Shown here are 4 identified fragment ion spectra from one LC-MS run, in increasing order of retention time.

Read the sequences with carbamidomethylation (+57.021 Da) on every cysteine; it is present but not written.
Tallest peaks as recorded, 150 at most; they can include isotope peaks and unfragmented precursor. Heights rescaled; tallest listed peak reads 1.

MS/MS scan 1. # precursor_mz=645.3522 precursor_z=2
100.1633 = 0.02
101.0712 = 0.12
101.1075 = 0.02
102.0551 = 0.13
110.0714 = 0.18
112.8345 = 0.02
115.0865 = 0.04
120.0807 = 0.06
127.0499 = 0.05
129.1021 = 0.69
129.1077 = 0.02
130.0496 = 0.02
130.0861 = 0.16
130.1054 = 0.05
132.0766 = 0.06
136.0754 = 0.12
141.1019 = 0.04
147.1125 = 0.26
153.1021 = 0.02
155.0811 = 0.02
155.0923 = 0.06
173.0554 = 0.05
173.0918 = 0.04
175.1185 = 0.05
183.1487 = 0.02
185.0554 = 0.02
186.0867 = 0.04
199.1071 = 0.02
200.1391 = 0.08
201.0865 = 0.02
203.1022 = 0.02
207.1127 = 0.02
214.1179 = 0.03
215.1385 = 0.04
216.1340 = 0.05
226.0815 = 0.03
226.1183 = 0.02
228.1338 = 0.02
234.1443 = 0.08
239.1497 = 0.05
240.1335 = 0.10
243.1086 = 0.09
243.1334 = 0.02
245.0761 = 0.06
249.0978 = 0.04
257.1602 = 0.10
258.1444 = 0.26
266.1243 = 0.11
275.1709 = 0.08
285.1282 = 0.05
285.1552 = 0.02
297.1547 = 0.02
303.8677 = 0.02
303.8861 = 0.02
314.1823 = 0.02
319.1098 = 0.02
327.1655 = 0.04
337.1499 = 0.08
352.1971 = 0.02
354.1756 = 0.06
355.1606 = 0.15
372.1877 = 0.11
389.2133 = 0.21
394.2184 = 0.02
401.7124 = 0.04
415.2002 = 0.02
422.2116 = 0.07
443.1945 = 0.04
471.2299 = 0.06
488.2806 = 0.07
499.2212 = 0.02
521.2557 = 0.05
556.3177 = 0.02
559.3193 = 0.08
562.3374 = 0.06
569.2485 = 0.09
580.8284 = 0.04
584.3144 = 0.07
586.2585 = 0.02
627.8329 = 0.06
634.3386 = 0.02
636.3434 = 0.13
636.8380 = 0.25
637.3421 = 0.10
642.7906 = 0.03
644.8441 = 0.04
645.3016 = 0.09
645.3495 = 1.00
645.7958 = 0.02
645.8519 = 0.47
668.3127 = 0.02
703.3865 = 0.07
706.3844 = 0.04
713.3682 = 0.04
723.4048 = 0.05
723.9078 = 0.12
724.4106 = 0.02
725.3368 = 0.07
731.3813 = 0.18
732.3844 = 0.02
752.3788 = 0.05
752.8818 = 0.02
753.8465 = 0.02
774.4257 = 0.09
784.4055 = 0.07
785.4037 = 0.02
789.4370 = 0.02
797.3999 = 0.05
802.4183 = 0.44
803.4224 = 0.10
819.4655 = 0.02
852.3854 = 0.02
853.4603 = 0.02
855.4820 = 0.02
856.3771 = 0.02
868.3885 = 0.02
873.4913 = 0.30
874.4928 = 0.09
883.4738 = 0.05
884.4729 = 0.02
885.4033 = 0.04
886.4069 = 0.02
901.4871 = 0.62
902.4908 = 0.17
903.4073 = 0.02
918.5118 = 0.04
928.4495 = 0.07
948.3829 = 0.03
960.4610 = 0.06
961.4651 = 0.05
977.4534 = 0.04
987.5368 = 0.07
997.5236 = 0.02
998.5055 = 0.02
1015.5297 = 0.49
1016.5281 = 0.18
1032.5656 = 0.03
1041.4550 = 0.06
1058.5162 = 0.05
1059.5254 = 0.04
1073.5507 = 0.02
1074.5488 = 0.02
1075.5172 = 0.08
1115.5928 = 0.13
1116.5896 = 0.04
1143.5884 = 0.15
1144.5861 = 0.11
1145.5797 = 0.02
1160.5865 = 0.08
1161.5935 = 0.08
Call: EANRLFAVNQK, firm, 99%
Ion assignments:
147.1125	y1
275.1709	y2
389.2133	y3
488.2806	y4
559.3193	y5
706.3844	y6
819.4655	y7
580.8284	y10++
201.0865	b2
471.2299	b4
584.3144	b5
731.3813	b6
802.4183	b7
401.7124	b7++
901.4871	b8
1015.5297	b9
1143.5884	b10
129.1021	y1-H2O
130.0861	y1-NH3
257.1602	y2-H2O
258.1444	y2-NH3
372.1877	y3-NH3
713.3682	b6-H2O
784.4055	b7-H2O
883.4738	b8-H2O
997.5236	b9-H2O
998.5055	b9-NH3
102.0551	a1
173.0918	a2
556.3177	a5
703.3865	a6
774.4257	a7
873.4913	a8
987.5368	a9
1115.5928	a10
636.3434	precursor-H2O++
636.8380	precursor-NH3++
645.3495	precursor++
186.0867	internal AN
214.1179	internal VN
243.1086	internal NQ
285.1552	internal AVN
101.0712	immonium Q
101.1075	immonium K
120.0807	immonium F
637.3421	precursor-NH3++ iso1
645.8519	precursor++ iso1
732.3844	b6 iso1
785.4037	b7-H2O iso1
803.4224	b7 iso1
874.4928	a8 iso1
884.4729	b8-H2O iso1
902.4908	b8 iso1
1016.5281	b9 iso1
1116.5896	a10 iso1
1144.5861	b10 iso1
1145.5797	b10 iso2

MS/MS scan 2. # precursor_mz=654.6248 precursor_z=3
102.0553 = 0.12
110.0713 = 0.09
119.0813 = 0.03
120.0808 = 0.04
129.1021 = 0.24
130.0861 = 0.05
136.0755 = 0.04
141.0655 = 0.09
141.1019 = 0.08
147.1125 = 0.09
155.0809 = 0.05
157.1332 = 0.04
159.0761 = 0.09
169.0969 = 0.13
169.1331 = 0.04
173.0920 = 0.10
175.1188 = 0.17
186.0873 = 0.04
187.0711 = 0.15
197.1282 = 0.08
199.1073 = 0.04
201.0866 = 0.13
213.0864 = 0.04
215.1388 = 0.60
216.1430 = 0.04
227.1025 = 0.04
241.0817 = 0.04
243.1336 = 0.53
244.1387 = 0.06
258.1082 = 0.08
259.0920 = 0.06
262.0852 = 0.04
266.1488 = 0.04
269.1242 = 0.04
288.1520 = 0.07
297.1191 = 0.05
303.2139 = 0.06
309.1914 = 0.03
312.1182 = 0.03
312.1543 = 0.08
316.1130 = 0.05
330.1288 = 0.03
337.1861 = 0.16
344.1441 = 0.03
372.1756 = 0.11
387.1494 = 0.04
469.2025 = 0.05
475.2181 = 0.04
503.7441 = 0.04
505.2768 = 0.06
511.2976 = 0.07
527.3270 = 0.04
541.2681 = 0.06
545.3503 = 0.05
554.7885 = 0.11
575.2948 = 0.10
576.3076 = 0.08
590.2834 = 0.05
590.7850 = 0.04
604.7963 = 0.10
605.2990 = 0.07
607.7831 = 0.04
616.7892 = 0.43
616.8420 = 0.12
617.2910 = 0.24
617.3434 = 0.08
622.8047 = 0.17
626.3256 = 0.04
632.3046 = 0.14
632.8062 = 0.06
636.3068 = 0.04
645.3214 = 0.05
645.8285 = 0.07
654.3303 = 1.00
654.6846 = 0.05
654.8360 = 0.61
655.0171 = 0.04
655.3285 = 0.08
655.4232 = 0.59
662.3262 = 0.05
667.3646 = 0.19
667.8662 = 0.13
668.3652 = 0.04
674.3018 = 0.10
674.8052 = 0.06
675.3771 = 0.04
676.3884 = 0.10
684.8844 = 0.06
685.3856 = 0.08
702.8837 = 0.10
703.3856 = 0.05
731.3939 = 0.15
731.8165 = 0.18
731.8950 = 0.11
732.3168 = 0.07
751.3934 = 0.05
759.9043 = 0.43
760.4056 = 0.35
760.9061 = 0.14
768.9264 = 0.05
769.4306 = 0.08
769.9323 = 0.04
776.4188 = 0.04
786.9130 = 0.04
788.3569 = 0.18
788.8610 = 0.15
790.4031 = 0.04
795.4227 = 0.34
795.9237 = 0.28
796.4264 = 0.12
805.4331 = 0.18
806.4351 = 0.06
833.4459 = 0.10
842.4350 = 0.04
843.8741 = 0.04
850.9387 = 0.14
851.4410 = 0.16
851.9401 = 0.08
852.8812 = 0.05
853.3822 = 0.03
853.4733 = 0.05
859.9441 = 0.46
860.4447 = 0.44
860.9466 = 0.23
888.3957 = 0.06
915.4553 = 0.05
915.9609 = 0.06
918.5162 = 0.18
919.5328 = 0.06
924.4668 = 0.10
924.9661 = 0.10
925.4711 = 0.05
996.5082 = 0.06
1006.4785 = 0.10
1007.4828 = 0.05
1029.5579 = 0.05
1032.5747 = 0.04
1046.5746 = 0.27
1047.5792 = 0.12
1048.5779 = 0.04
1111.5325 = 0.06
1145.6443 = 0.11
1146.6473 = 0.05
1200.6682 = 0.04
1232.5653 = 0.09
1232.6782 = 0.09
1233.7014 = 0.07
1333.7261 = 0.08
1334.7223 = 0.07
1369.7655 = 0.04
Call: ADAELDDPESEDVERGSK, firm, 99%
Ion assignments:
147.1125	y1
576.3076	y5
675.3771	y6
790.4031	y7
1006.4785	y9
503.7441	y9++
1232.5653	y11
616.7892	y11++
674.3018	y12++
731.8165	y13++
788.3569	y14++
852.8812	y15++
888.3957	y16++
187.0711	b2
258.1082	b3
387.1494	b4
129.1021	y1-H2O
130.0861	y1-NH3
607.7831	y11-H2O++
843.8741	y15-H2O++
159.0761	a2
102.0553	immonium E
617.2910	y11++ iso1
674.8052	y12++ iso1
732.3168	y13++ iso1
788.8610	y14++ iso1
853.3822	y15++ iso1
1007.4828	y9 iso1

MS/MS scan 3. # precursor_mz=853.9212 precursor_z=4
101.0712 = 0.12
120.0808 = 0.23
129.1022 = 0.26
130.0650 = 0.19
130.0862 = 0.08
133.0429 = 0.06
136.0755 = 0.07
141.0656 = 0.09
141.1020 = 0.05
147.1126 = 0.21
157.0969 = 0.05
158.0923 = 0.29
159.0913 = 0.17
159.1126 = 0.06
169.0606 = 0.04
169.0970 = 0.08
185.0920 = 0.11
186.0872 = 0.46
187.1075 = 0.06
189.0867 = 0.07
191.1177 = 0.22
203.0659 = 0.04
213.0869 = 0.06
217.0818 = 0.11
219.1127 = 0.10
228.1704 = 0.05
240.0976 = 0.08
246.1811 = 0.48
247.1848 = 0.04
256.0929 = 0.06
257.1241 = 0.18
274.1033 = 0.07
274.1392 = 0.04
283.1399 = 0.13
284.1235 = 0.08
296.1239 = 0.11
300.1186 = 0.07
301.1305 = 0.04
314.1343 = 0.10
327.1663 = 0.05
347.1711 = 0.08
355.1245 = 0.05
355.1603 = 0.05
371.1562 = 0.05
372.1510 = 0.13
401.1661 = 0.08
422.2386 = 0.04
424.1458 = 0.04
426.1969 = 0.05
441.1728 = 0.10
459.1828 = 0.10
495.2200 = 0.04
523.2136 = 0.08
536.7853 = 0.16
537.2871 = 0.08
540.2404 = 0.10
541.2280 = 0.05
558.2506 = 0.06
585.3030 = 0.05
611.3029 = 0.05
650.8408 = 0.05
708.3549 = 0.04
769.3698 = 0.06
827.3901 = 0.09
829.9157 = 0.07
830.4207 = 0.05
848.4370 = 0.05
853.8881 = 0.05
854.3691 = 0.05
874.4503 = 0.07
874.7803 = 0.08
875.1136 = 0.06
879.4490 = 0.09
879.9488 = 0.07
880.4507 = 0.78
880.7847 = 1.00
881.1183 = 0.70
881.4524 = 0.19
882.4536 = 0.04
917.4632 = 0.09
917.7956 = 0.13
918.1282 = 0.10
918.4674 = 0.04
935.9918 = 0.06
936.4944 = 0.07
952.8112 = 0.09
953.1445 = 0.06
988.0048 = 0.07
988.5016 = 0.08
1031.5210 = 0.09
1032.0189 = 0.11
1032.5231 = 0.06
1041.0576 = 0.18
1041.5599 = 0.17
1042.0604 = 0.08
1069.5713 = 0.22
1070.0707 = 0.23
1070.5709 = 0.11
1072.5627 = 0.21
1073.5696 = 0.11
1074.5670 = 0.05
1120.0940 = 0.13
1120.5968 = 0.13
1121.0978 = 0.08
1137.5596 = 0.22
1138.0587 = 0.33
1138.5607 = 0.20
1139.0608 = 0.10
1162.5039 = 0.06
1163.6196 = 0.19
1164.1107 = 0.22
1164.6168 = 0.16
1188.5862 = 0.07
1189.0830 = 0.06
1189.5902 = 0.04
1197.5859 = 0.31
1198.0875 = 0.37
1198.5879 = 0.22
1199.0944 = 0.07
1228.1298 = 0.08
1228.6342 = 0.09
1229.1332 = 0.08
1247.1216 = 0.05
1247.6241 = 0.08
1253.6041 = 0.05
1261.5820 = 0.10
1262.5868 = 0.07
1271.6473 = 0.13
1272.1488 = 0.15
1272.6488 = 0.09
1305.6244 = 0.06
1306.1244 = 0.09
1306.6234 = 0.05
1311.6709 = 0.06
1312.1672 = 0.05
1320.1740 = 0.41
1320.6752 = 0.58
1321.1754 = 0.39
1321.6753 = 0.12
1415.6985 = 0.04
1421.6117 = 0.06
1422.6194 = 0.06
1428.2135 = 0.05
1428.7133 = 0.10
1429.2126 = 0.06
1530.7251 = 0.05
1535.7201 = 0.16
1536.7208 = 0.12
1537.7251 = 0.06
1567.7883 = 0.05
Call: NAADSVSEPSESTGPIIVKDDVEPPRVMMDVK, firm, 99%
Ion assignments:
147.1126	y1
246.1811	y2
1072.5627	y9
536.7853	y9++
650.8408	y11++
1415.6985	y12
708.3549	y12++
1530.7251	y13
829.9157	y14++
879.4490	y15++
935.9918	y16++
1041.0576	y18++
1069.5713	y19++
1120.0940	y20++
1163.6196	y21++
1228.1298	y22++
1271.6473	y23++
1320.1740	y24++
880.4507	y24+++
1428.2135	y26++
186.0872	b2
257.1241	b3
372.1510	b4
459.1828	b5
558.2506	b6
129.1022	y1-H2O
130.0862	y1-NH3
228.1704	y2-H2O
169.0606	b2-NH3
240.0976	b3-NH3
355.1245	b4-NH3
441.1728	b5-H2O
540.2404	b6-H2O
541.2280	b6-NH3
158.0923	a2
157.0969	internal PS-CO
159.1126	internal SV-CO
169.0970	internal SV-H2O
185.0920	internal PS
187.1075	internal SV
189.0867	internal ST
203.0659	internal DS
217.0818	internal SE
256.0929	internal ADS-H2O
274.1033	internal ADS
274.1392	internal SVS
296.1239	internal SEP-H2O
314.1343	internal SEP
401.1661	internal SEPS
247.1848	y2 iso1
537.2871	y9++ iso1
830.4207	y14++ iso1
879.9488	y15++ iso1
880.7847	y24+++ iso1
881.1183	y24+++ iso2
881.4524	y24+++ iso3
936.4944	y16++ iso1
1041.5599	y18++ iso1
1042.0604	y18++ iso2
1070.0707	y19++ iso1
1070.5709	y19++ iso2
1073.5696	y9 iso1
1074.5670	y9 iso2
1120.5968	y20++ iso1
1121.0978	y20++ iso2
1228.6342	y22++ iso1
1229.1332	y22++ iso2
1272.1488	y23++ iso1
1272.6488	y23++ iso2
1320.6752	y24++ iso1
1321.1754	y24++ iso2
1321.6753	y24++ iso3
1428.7133	y26++ iso1
1429.2126	y26++ iso2

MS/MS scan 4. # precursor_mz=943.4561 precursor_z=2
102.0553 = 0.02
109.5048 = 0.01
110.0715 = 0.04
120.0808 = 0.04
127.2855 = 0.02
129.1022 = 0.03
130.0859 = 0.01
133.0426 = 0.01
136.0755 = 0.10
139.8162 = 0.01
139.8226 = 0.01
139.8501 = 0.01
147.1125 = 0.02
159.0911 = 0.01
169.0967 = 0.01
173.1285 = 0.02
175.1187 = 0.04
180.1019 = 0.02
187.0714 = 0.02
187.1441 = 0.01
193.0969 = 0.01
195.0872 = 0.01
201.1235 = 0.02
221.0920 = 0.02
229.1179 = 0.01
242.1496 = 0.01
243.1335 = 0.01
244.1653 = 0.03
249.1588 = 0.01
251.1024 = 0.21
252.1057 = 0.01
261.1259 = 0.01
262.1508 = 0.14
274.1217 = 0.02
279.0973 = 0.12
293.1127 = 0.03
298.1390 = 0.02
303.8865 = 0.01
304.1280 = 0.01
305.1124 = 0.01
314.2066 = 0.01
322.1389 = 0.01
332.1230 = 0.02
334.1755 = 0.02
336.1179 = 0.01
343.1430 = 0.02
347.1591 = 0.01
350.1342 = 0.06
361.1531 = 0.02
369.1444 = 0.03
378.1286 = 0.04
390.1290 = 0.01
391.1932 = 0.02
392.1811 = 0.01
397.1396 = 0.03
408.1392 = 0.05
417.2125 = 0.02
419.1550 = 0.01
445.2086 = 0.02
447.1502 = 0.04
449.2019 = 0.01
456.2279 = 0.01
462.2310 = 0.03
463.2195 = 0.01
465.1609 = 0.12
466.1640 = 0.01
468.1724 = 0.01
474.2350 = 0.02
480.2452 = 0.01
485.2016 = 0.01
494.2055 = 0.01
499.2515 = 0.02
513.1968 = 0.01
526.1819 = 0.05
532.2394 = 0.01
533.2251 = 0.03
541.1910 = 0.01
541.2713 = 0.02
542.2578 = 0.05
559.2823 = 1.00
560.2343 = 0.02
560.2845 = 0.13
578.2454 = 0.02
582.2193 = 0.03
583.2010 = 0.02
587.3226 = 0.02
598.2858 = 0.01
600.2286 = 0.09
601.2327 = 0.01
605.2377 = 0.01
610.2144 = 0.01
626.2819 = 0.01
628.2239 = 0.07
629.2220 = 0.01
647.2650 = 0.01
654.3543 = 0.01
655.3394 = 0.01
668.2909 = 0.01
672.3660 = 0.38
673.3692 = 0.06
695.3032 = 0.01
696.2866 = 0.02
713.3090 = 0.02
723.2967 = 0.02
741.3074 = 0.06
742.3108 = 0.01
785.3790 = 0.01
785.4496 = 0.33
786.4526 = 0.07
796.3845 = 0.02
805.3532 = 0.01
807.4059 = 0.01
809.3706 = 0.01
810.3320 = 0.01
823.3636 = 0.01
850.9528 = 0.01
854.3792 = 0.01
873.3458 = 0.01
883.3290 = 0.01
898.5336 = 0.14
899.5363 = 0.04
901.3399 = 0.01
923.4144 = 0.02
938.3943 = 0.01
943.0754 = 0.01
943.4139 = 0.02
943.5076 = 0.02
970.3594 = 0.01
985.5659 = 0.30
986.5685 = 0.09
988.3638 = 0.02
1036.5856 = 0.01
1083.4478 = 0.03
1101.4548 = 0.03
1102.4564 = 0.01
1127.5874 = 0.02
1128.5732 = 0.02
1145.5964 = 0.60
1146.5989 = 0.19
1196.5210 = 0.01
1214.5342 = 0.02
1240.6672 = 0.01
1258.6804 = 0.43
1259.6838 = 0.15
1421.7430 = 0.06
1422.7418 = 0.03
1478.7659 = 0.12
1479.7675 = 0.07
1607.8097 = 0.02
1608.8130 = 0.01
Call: DYEGYLCSLLLPAESR, firm, 99%
Ion assignments:
175.1187	y1
262.1508	y2
391.1932	y3
462.2310	y4
559.2823	y5
672.3660	y6
785.4496	y7
898.5336	y8
985.5659	y9
1145.5964	y10
1258.6804	y11
1421.7430	y12
1478.7659	y13
1607.8097	y14
279.0973	b2
408.1392	b3
465.1609	b4
628.2239	b5
741.3074	b6
901.3399	b7
988.3638	b8
1101.4548	b9
1214.5342	b10
541.2713	y5-H2O
542.2578	y5-NH3
654.3543	y6-H2O
655.3394	y6-NH3
1127.5874	y10-H2O
1128.5732	y10-NH3
1240.6672	y11-H2O
390.1290	b3-H2O
447.1502	b4-H2O
610.2144	b5-H2O
723.2967	b6-H2O
883.3290	b7-H2O
970.3594	b8-H2O
1083.4478	b9-H2O
1196.5210	b10-H2O
251.1024	a2
600.2286	a5
713.3090	a6
873.3458	a7
169.0967	internal PA
173.1285	internal SL-CO
187.0714	internal EG
193.0969	internal GY-CO
201.1235	internal SL
221.0920	internal GY
274.1217	internal LC
293.1127	internal YE
298.1390	internal PAE
314.2066	internal SLL
332.1230	internal YEG-H2O
334.1755	internal GYL
343.1430	internal LCS-H2O
350.1342	internal YEG
361.1531	internal LCS
463.2195	internal EGYL
474.2350	internal LCSL
494.2055	internal GYLC
513.1968	internal YEGY
102.0553	immonium E
133.0426	immonium C(cam)
136.0755	immonium Y
252.1057	a2 iso1
466.1640	b4 iso1
560.2845	y5 iso1
601.2327	a5 iso1
629.2220	b5 iso1
673.3692	y6 iso1
742.3108	b6 iso1
786.4526	y7 iso1
899.5363	y8 iso1
986.5685	y9 iso1
1102.4564	b9 iso1
1146.5989	y10 iso1
1259.6838	y11 iso1
1422.7418	y12 iso1
1479.7675	y13 iso1
1608.8130	y14 iso1

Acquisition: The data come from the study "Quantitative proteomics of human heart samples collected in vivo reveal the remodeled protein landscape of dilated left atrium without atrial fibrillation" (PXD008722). The sample derives from Homo sapiens. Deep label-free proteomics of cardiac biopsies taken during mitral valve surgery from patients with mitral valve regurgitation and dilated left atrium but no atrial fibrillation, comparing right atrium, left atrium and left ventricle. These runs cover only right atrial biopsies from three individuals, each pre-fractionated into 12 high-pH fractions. Recorded for this sample: material: right atrium biopsy; clinical group: mitral valve regurgitation; fraction: 3. Protein digestion was performed with trypsin. Instrument: Q Exactive (fragmentation by HCD).